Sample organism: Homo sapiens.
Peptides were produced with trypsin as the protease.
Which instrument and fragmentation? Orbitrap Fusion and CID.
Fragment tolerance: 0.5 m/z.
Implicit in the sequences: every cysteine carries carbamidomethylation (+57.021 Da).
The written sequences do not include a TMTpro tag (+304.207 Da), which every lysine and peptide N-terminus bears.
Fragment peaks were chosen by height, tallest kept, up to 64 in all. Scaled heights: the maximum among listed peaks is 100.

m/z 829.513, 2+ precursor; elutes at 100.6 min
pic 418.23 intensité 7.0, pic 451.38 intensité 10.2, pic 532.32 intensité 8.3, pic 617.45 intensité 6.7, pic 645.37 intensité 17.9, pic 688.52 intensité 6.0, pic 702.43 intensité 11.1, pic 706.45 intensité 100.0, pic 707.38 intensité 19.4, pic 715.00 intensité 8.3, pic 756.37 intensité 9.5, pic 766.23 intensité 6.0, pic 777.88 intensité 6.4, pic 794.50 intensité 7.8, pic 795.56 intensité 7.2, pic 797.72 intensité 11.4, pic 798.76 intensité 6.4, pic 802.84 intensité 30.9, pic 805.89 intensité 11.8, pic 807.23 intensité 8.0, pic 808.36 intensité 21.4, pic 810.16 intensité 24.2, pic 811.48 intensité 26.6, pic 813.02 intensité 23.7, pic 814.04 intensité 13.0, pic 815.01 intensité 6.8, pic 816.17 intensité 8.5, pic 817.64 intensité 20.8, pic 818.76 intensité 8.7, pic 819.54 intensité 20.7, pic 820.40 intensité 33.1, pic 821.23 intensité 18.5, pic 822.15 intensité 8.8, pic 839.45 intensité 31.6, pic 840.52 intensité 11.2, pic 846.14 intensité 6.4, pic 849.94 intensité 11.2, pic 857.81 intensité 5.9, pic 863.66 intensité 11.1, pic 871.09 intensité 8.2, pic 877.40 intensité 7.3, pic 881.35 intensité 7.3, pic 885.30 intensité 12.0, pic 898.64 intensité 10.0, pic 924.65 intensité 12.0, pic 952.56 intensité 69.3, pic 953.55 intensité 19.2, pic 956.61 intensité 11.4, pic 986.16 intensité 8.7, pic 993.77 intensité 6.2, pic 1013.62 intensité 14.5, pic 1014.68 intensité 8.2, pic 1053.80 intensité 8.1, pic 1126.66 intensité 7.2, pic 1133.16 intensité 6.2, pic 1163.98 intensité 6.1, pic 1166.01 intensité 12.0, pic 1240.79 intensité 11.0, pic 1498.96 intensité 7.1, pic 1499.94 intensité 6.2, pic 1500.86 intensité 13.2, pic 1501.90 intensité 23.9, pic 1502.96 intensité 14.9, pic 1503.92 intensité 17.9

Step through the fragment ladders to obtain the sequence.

Charge 2+ and m/z 829.513 put the neutral mass of the precursor at 1657.011 Da.

In the y series, reading runs from the C-terminus and begins at water plus a proton (19.018):
y1 451.38: +432.36 = K(+304.21)
y(n) 706.45: +255.07 = possibly R + V (order not shown)
y(n) 819.54: +113.09 = L/I
y(n) 956.61: +137.07 = H
y(n) 1013.62: +57.01 = G
y(n) 1126.66: +113.04 = L/I
y(n) 1240.79: +114.13 = N
Remaining mass between the last y ion and MH+: 417.23 = L/I with the terminal +304.21

b series, N-terminal end first, starting from the mass of a proton (1.007):
b1 418.23: +417.22 = L/I with the terminal +304.21
b2 532.32: +114.09 = N
b3 645.37: +113.05 = L/I
b4 702.43: +57.06 = G
b5 839.45: +137.02 = H
b6 952.56: +113.11 = L/I

Reading, N- to C-terminus: LNLGHL[gap 255.07]K (unresolved stretches are given as masses). Mass does not tell L from I, so L stands for either.

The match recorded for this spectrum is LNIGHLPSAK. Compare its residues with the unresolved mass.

255.07 = PSA (calculated 255.122)
Calculated mass 1657.017 Da; observed 1657.011 Da.

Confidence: near certain
Peak labels: 451.38 [y1+]; 706.45 [y4+]; 819.54 [y5+]; 956.61 [y6+]; 1013.62 [y7+]; 1126.66 [y8+]; 1240.79 [y9+]; 418.23 [b1+]; 532.32 [b2+]; 645.37 [b3+]; 702.43 [b4+]; 839.45 [b5+]; 952.56 [b6+]; 688.52 [y4-H2O+]; 617.45 [a3+]; 811.48 [a5+]; 820.40 [prec-H2O++]; 707.38 [y4+ isotope]; 840.52 [b5+ isotope]; 953.55 [b6+ isotope]; 1014.68 [y7+ isotope]